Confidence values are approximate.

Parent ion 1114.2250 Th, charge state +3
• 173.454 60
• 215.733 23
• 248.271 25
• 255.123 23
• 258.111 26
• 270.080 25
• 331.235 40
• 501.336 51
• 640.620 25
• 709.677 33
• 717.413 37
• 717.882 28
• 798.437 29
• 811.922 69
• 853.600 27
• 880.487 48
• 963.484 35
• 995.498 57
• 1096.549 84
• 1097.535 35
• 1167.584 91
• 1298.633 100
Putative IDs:
  GLTSASGVDVLTHALEAYASVMATDYTDGLALK	fairly high, 90%
Molecular formula: C146H234N36O51S
Calculated monoisotopic mass: 3339.6544 Da
Explained intensity: 63%
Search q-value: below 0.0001
Residues the ladder does not order: G1-A17, Y18-V21, T27-D28, G29-L30, A31-K33
Peaks accounted for: {"331.235": "y3", "501.336": "y5", "717.413": "y7", "811.922": "b17++", "880.487": "y8", "963.484": "b20-H2O++", "995.498": "y9", "1096.549": "y10", "1167.584": "y11", "1298.633": "y12"}

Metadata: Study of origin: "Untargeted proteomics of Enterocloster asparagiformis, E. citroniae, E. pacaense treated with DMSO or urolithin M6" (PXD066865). Sample details: material: cell lysate; treatment: vehicle (DMSO); time: 4 h. enzyme=trypsin. These spectra were measured on Orbitrap Fusion.